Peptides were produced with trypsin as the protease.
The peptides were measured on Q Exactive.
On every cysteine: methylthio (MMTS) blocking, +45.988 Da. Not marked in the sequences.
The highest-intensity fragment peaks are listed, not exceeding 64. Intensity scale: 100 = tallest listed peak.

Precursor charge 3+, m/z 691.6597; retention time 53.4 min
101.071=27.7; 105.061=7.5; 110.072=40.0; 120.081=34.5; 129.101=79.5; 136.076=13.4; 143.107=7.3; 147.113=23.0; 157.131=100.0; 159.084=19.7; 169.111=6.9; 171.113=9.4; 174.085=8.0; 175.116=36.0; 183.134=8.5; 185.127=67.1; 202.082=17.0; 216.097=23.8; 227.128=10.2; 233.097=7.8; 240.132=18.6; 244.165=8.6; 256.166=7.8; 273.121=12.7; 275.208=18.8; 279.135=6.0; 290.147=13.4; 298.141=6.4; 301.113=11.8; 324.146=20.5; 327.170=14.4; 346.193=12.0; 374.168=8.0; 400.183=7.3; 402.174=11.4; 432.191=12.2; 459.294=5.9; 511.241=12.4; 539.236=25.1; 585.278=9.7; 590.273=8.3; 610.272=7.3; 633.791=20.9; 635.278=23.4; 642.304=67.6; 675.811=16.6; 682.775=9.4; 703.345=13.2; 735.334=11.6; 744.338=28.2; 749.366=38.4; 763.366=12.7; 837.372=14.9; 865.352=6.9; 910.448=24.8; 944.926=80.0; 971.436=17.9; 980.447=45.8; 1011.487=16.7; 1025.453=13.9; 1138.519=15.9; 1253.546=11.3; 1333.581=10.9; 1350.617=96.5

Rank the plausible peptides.
LASQWHPDNFQSEEEKK
P(correct): 0.99

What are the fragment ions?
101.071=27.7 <immonium Q>; 105.061=7.5 <?>; 110.072=40.0 <immonium H>; 120.081=34.5 <immonium F>; 129.101=79.5 <y1-H2O>; 136.076=13.4 <?>; 143.107=7.3 <?>; 147.113=23.0 <y1>; 157.131=100.0 <a2>; 159.084=19.7 <?>; 169.111=6.9 <?>; 171.113=9.4 <?>; 174.085=8.0 <?>; 175.116=36.0 <?>; 183.134=8.5 <?>; 185.127=67.1 <b2>; 202.082=17.0 <?>; 216.097=23.8 <int SQ>; 227.128=10.2 <?>; 233.097=7.8 <?>; 240.132=18.6 <?>; 244.165=8.6 <a3>; 256.166=7.8 <?>; 273.121=12.7 <?>; 275.208=18.8 <y2>; 279.135=6.0 <?>; 290.147=13.4 <?>; 298.141=6.4 <?>; 301.113=11.8 <?>; 324.146=20.5 <int WH>; 327.170=14.4 <?>; 346.193=12.0 <?>; 374.168=8.0 <?>; 400.183=7.3 <?>; 402.174=11.4 <int SQW>; 432.191=12.2 <?>; 459.294=5.9 <?>; 511.241=12.4 <?>; 539.236=25.1 <int SQWH>; 585.278=9.7 <?>; 590.273=8.3 <b10-NH3²⁺>; 610.272=7.3 <?>; 633.791=20.9 <?>; 635.278=23.4 <?>; 642.304=67.6 <?>; 675.811=16.6 <y11²⁺>; 682.775=9.4 <?>; 703.345=13.2 <?>; 735.334=11.6 <y12-H2O²⁺>; 744.338=28.2 <y12²⁺>; 749.366=38.4 <y6>; 763.366=12.7 <?>; 837.372=14.9 <y13²⁺>; 865.352=6.9 <?>; 910.448=24.8 <?>; 944.926=80.0 <y15²⁺>; 971.436=17.9 <y16-H2O²⁺>; 980.447=45.8 <y16²⁺>; 1011.487=16.7 <?>; 1025.453=13.9 <?>; 1138.519=15.9 <y9>; 1253.546=11.3 <y10>; 1333.581=10.9 <y11-NH3>; 1350.617=96.5 <y11>

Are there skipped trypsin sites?
n = 1; after K16.

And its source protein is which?
DnaJ homolog subfamily C member 3 (DNAJC3, Q5ZI13), residues 416 to 432.